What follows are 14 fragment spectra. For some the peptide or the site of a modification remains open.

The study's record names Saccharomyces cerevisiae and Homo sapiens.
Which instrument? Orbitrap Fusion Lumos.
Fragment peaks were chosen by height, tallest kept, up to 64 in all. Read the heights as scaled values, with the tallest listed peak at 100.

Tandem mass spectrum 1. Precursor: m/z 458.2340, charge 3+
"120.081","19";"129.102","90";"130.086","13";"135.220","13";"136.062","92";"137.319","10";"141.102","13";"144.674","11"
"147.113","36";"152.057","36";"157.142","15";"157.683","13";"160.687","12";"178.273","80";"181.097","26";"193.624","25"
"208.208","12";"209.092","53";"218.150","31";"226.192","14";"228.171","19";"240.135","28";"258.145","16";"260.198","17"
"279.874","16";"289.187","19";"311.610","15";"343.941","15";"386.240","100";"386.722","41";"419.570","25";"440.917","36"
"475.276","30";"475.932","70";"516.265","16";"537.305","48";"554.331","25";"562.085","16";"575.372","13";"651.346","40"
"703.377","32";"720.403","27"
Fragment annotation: 386.240 = y4, 129.102 = y1-H2O, 209.092 = b2-H2O, 537.305 = b5-H2O, 147.113 = y1, 218.150 = y2, 475.276 = y10-H3PO4(2+), 240.135 = internal APA, 720.403 = y8-H3PO4, 193.624 = y4(2+), 554.331 = y6, 289.187 = y3, 130.086 = y1-NH3
Likeliest peptide: EPVKTPS(+79.97)PAPAAK 65%; EPVKT(+79.97)PSPAPAAK 30%
Measured neutral mass: 1371.680 Da

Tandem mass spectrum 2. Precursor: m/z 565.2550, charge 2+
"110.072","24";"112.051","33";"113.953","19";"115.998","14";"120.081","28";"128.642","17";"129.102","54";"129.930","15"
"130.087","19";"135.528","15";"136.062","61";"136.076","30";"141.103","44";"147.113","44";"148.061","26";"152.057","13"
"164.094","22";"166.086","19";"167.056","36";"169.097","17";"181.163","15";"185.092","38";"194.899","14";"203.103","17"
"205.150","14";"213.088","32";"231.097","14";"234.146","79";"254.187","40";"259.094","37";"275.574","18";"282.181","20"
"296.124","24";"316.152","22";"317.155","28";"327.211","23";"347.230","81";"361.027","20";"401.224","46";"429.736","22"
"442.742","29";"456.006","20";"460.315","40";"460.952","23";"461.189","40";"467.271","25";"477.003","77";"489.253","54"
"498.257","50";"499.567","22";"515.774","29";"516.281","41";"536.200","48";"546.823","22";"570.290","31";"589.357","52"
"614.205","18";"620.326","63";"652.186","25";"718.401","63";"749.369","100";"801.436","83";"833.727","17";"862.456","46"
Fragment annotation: 801.436 = y7-H3PO4, 347.230 = y3, 234.146 = y2, 718.401 = y6, 129.102 = y1-H2O, 589.357 = y5, 401.224 = y7-H3PO4(2+), 147.113 = y1, 460.315 = y4, 213.088 = b2-H2O, 652.186 = b5-H2O, 130.087 = y1-NH3, 203.103 = a2, 231.097 = b2
Likeliest peptide: ETT(+79.97)EEILSK 95%; ET(+79.97)TEEILSK 5%
Elemental formula: C44H77N10O22P
Monoisotopic mass: 1128.4952 Da
Share of listed intensity explained: 30%
Bonds covered: 7 of 8
Measured neutral mass: 1128.495 Da

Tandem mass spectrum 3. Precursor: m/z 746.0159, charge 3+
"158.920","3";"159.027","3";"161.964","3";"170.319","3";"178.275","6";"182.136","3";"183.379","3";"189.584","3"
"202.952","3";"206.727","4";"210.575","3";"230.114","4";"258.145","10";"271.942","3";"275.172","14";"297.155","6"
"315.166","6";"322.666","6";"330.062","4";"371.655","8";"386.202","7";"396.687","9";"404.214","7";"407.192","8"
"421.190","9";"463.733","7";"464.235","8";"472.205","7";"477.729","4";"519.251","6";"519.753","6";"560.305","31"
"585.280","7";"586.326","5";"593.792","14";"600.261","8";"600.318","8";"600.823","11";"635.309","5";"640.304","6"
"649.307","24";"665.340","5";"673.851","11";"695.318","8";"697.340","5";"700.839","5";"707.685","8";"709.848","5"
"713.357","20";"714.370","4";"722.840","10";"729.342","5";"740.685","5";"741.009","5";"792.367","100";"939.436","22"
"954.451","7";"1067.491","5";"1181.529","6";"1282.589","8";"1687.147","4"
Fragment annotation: no assignments
Likeliest peptide: unassigned
Measured neutral mass: 2235.026 Da

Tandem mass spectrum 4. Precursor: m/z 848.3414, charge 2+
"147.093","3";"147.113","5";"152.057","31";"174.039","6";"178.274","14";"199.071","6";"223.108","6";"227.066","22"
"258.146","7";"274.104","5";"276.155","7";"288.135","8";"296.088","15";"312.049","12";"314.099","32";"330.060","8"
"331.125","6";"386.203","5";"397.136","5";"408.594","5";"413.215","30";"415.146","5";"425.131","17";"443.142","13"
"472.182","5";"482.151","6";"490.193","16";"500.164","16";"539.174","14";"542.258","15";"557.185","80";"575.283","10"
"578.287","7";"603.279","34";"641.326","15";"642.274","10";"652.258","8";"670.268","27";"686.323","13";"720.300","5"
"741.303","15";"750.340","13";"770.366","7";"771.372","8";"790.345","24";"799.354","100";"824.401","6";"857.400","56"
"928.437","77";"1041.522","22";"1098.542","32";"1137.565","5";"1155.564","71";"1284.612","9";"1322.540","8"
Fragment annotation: 799.354 = p-H3PO4(2+), 557.185 = b6-H3PO4, 928.437 = y8, 1155.564 = y11, 857.400 = y7, 314.099 = b3-H3PO4, 1098.542 = y10, 413.215 = y3, 670.268 = b7-H3PO4, 227.066 = b2-H3PO4, 1041.522 = y9, 500.164 = b5-H3PO4, 641.326 = y5, 542.258 = y4, 741.303 = b8-H3PO4, 443.142 = b4-H3PO4, 686.323 = y13(2+), 1284.612 = y12, 1322.540 = b13-H3PO4, 578.287 = y11(2+), 770.366 = y6, 276.155 = y2, 258.146 = y2-H2O, 331.125 = internal SEGG, 274.104 = internal SEG, 147.113 = y1
Likeliest peptide: (+42.01)-S(+79.97)DSEGGLASEVEHEK 90%; (+42.01)-SDS(+79.97)EGGLASEVEHEK 10%
Elemental formula: C65H103N18O33P
Monoisotopic mass: 1694.6673 Da
Share of listed intensity explained: 69%
Bonds covered: 13 of 14
Measured neutral mass: 1694.668 Da

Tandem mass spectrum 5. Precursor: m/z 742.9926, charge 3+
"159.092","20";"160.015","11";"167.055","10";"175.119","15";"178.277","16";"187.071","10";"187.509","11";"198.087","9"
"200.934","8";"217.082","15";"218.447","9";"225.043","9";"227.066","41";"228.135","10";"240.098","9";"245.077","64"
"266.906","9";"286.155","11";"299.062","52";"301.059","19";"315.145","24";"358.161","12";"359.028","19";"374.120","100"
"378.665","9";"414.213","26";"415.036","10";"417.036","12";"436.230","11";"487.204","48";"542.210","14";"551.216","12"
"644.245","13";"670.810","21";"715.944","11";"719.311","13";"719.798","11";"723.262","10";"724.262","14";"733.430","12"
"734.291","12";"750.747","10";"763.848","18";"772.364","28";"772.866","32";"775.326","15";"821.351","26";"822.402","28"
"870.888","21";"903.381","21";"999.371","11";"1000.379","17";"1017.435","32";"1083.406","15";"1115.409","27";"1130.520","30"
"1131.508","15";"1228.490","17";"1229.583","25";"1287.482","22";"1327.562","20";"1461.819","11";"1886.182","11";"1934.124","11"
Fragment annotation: 374.120 = b3, 245.077 = b2, 487.204 = b4, 227.066 = b2-H2O, 1017.435 = y8-H3PO4, 1130.520 = y9-H3PO4, 1115.409 = y8, 821.351 = y12(2+), 414.213 = internal VWQ, 1229.583 = y10-H3PO4, 315.145 = internal WQ, 903.381 = y7-H3PO4, 870.888 = y13(2+), 159.092 = W immonium, 1327.562 = y10, 1228.490 = y9, 1131.508 = y9-H3PO4+i, 217.082 = a2, 775.326 = y6-H3PO4, 175.119 = y1, 542.210 = y4-NH3, 719.311 = y11-H2O(2+), 358.161 = internal DEI, 719.798 = y11-NH3(2+), 286.155 = internal VW, 228.135 = internal QV
Likeliest peptide: (+42.01)-SDEIVWQVINQS(+79.97)FC(+57.02)SHR 60%; (+42.01)-SDEIVWQVINQSFC(+57.02)S(+79.97)HR 40%
Measured neutral mass: 2225.956 Da

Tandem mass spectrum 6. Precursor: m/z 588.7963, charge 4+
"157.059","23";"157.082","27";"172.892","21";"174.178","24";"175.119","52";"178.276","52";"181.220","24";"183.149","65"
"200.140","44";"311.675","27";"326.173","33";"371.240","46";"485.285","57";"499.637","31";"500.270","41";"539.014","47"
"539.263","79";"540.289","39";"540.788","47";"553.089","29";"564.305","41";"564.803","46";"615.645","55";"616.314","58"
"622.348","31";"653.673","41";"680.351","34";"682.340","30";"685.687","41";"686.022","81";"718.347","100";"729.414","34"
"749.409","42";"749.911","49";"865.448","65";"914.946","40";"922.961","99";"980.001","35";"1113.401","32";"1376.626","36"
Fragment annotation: no assignments
Likeliest peptide: unidentified
Measured neutral mass: 2351.156 Da

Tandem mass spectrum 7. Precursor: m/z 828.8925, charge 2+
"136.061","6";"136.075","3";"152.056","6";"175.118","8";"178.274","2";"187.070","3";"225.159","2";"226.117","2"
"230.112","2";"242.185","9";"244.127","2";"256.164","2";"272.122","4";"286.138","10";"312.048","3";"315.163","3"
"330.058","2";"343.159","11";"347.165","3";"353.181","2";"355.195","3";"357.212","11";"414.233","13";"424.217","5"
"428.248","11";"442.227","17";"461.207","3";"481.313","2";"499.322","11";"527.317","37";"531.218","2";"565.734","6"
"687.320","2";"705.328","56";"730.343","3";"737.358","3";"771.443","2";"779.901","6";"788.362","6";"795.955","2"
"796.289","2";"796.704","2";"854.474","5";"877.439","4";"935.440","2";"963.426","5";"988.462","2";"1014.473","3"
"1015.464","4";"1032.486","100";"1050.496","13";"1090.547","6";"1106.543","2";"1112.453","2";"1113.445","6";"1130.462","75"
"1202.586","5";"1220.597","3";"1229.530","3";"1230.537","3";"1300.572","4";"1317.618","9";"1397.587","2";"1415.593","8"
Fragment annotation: 1130.462 = y9, 705.328 = y6, 527.317 = b5, 414.233 = internal KDAV, 499.322 = a5, 428.248 = b4, 357.212 = b3, 286.138 = internal DAV, 1317.618 = y12-H3PO4, 242.185 = b2, 1415.593 = y12, 175.118 = y1, 779.901 = p-H3PO4(2+), 788.362 = y7-H3PO4, 1113.445 = y9-NH3, 565.734 = y9(2+), 854.474 = b8-H3PO4, 1202.586 = y11-H3PO4, 1300.572 = y11, 461.207 = y4, 1230.537 = y10+i, 315.163 = internal KDA, 347.165 = y3, 1229.530 = y10, 187.070 = internal DA, 244.127 = internal KD, 1397.587 = y12-H2O, 1112.453 = y9-H2O, 531.218 = internal PFNGD, 687.320 = y6-H2O, 225.159 = b2-NH3, 771.443 = b7
Likeliest peptide: LKDAVPFT(+79.97)PFNGDR 99%
Elemental formula: C72H110N19O24P
Monoisotopic mass: 1655.7709 Da
Share of listed intensity explained: 59%
Bonds covered: 9 of 13
Measured neutral mass: 1655.770 Da

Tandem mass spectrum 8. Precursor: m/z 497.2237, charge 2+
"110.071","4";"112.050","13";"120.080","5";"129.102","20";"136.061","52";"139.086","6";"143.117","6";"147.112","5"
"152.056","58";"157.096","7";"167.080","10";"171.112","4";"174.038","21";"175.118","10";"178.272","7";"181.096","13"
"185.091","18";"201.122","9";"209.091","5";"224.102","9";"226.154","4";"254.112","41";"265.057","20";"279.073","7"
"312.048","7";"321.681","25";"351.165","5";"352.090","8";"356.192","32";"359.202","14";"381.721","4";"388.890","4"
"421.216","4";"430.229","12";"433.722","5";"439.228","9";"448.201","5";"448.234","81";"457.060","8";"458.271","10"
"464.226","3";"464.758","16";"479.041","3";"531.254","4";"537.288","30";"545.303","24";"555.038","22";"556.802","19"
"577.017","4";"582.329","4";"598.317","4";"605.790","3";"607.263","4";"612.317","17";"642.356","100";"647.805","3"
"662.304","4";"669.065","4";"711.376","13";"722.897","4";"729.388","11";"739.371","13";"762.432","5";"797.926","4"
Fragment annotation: 642.356 = y6, 448.234 = p-H3PO4(2+), 254.112 = b3-H3PO4, 356.192 = y7-H3PO4(2+), 321.681 = y6(2+), 545.303 = y5, 265.057 = internal PS(+79.97), 185.091 = b2, 359.202 = y3, 711.376 = y7-H3PO4, 175.118 = y1, 458.271 = y4, 167.080 = b2-H2O, 352.090 = b3, 157.096 = a2, 351.165 = b4-H3PO4
Likeliest peptide: SPS(+79.97)PSVSPR 55%; S(+79.97)PSPSVSPR 45%
Measured neutral mass: 992.433 Da

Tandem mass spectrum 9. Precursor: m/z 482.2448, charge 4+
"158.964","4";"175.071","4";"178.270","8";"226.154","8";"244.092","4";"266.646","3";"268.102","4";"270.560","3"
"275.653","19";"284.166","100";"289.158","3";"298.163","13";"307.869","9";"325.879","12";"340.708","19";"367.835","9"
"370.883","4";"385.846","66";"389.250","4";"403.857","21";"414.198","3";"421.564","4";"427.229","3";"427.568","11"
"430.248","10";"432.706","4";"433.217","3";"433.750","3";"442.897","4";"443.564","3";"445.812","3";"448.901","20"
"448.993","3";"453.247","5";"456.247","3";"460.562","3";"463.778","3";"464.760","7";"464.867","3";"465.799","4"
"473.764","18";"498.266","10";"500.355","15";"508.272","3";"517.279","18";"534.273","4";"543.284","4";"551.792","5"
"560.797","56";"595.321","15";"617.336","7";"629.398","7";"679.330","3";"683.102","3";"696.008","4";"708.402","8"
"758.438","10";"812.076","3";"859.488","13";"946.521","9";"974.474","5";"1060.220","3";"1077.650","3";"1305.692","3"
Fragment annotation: 560.797 = y10(2+), 473.764 = y8(2+), 517.279 = y9(2+), 595.321 = b6-H3PO4, 500.355 = y4, 859.488 = y7, 298.163 = b6-H3PO4(2+), 758.438 = y6, 498.266 = b5-H3PO4, 430.248 = y7(2+), 946.521 = y8, 708.402 = b7-H3PO4, 617.336 = y11(2+), 629.398 = y5, 464.760 = y8-H2O(2+), 551.792 = y10-H2O(2+), 508.272 = y9-H2O(2+)
Likeliest peptide: KQTAS(+79.97)PLSSSTEEPKKK 90%; KQT(+79.97)ASPLSSSTEEPKKK 5%
Elemental formula: C78H137N22O32P
Monoisotopic mass: 1924.9507 Da
Share of listed intensity explained: 35%
Bonds covered: 8 of 16
Measured neutral mass: 1924.950 Da

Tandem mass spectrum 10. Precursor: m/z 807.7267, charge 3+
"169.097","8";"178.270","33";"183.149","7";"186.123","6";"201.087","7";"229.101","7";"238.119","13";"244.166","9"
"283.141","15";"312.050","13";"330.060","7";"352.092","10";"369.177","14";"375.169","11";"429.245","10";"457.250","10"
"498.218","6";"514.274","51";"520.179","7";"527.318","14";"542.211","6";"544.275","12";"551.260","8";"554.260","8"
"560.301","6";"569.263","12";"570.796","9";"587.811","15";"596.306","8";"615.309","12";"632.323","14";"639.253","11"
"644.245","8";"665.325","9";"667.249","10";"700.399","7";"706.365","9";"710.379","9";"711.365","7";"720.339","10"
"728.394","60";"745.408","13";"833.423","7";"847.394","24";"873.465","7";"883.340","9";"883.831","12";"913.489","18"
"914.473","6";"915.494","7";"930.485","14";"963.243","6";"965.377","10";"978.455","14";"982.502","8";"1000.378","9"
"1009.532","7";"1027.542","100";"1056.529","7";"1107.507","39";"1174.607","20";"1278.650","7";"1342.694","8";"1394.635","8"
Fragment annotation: 1027.542 = y10, 728.394 = b7, 514.274 = y10(2+), 847.394 = y16(2+), 1174.607 = y11, 283.141 = internal PGQ, 587.811 = y11(2+), 930.485 = y9, 632.323 = y6, 745.408 = y7, 544.275 = b5, 615.309 = b6, 352.092 = internal PSS(+79.97), 429.245 = b4, 667.249 = internal PSS(+79.97)PAF, 710.379 = b7-H2O, 706.365 = y14-H3PO4(2+), 244.166 = y2, 596.306 = internal PGQLAE, 1342.694 = y13, 1394.635 = b13, 169.097 = internal PA, 711.365 = b7-NH3, 1009.532 = y10-H2O, 201.087 = internal AE, 520.179 = internal PSS(+79.97)PA, 873.465 = y8, 700.399 = a7
Likeliest peptide: SNKVDAIPSS(+79.97)PAFPGQLAETSPK 95%
Elemental formula: C103H166N27O38P
Monoisotopic mass: 2420.1625 Da
Share of listed intensity explained: 56%
Bonds covered: 12 of 22
Measured neutral mass: 2420.158 Da

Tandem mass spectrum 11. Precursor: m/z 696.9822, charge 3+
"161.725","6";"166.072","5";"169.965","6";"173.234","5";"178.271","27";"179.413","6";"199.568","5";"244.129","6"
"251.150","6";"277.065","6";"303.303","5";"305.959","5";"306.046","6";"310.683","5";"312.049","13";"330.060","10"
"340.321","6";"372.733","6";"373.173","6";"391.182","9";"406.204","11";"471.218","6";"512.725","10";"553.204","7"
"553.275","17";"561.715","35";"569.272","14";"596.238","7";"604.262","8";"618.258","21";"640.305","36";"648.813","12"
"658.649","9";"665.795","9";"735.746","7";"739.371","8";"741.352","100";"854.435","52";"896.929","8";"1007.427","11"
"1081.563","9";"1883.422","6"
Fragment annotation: 741.352 = y7, 854.435 = y8, 640.305 = y6, 561.715 = b9(2+), 618.258 = b10(2+), 553.275 = y5, 569.272 = b10-H3PO4(2+), 406.204 = y4, 512.725 = b9-H3PO4(2+), 391.182 = b7-H3PO4(2+), 1081.563 = y10, 665.795 = b11-H2O(2+), 896.929 = y16-H3PO4(2+), 553.204 = b9-NH3(2+)
Likeliest peptide: TPDNRS(+79.97)QENLLTSFSSGR 55%; T(+79.97)PDNRSQENLLTSFSSGR 40%
Measured neutral mass: 2087.925 Da

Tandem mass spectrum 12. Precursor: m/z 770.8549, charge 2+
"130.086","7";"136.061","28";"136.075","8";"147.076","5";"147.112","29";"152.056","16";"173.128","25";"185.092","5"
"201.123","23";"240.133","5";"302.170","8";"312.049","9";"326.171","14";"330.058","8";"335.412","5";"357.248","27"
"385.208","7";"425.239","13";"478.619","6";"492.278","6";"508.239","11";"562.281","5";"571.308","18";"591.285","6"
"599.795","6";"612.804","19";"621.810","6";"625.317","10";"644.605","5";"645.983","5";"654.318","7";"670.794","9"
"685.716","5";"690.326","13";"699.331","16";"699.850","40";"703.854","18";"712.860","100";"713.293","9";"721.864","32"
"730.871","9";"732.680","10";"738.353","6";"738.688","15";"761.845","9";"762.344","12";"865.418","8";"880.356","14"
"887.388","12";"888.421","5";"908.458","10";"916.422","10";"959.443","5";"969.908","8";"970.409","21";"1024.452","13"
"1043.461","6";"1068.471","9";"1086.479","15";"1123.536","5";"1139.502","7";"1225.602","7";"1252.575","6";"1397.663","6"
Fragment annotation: 721.864 = p-H3PO4(2+), 147.112 = y1, 357.248 = y3, 173.128 = a2, 201.123 = b2, 1086.479 = b10-H3PO4, 1024.452 = y8, 887.388 = y7, 762.344 = p-NH3(2+), 916.422 = b8, 761.845 = p-H2O(2+), 670.794 = y11(2+), 302.170 = b3, 385.208 = b4-H2O, 130.086 = y1-NH3, 654.318 = b6, 621.810 = y11-H3PO4(2+), 888.421 = a8
Likeliest peptide: SLTTNHDFTS(+79.97)PLK 90%; SLTTNHDFT(+79.97)SPLK 10%
Elemental formula: C64H102N17O25P
Monoisotopic mass: 1539.6970 Da
Share of listed intensity explained: 31%
Bonds covered: 7 of 12
Measured neutral mass: 1539.695 Da

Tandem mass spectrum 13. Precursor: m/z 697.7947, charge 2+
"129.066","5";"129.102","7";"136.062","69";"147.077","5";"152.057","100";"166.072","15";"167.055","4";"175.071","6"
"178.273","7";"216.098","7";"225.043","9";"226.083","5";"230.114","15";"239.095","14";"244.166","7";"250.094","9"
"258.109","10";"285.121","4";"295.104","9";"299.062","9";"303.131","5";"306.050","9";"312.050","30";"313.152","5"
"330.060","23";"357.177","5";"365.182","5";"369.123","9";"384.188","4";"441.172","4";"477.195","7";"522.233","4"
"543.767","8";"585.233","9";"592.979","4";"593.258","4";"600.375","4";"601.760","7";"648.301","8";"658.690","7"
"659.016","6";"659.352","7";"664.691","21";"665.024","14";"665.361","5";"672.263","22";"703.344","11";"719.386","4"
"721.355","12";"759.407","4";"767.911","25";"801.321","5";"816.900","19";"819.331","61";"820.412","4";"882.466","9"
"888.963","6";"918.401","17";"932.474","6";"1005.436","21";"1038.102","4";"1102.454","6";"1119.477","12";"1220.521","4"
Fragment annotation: 819.331 = y7, 672.263 = y6, 1005.436 = y9, 918.401 = y8, 721.355 = y7-H3PO4, 1119.477 = y10, 258.109 = b3-H2O, 585.233 = y5, 601.760 = y11-H2O(2+), 477.195 = b5, 129.102 = y1-H2O, 244.166 = y2, 1102.454 = y10-NH3, 175.071 = b2, 801.321 = y7-H2O, 147.077 = a2, 303.131 = internal STN, 1220.521 = y11, 285.121 = internal STN-H2O
Likeliest peptide: SSTNSVFSSSS(+79.97)PK 65%; SSTNSVFSSS(+79.97)SPK 15%; SSTNSVFSS(+79.97)SSPK 15%
Measured neutral mass: 1393.575 Da

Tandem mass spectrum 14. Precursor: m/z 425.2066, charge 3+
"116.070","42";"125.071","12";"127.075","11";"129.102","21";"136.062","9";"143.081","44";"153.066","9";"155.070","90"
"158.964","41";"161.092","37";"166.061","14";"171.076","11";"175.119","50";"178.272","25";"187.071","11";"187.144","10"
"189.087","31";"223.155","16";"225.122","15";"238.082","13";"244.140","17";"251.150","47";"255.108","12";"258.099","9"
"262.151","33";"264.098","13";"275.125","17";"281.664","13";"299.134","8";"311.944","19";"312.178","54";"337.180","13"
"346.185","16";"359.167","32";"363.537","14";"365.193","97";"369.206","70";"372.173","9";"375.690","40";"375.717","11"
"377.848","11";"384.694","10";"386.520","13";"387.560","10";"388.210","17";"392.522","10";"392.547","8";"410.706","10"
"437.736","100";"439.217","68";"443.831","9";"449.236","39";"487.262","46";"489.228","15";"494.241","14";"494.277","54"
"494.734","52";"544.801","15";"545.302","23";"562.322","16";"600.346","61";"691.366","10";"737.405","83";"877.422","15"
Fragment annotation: 437.736 = y7-H3PO4(2+), 737.405 = y6-H3PO4, 369.206 = y6-H3PO4(2+), 439.217 = b4, 600.346 = y5-H3PO4, 494.277 = y8-H3PO4(2+), 175.119 = y1, 487.262 = y4-H3PO4, 161.092 = a2, 359.167 = y3-H3PO4, 189.087 = b2, 388.210 = internal IHH, 244.140 = y2-H3PO4, 544.801 = y9-H3PO4(2+), 171.076 = b2-H2O, 392.547 = p-H3PO4(3+)
Likeliest peptide: STIHHLKDS(+79.97)R 99%
Elemental formula: C50H85N18O19P
Monoisotopic mass: 1272.5976 Da
Share of listed intensity explained: 40%
Bonds covered: 3 of 9
Measured neutral mass: 1272.598 Da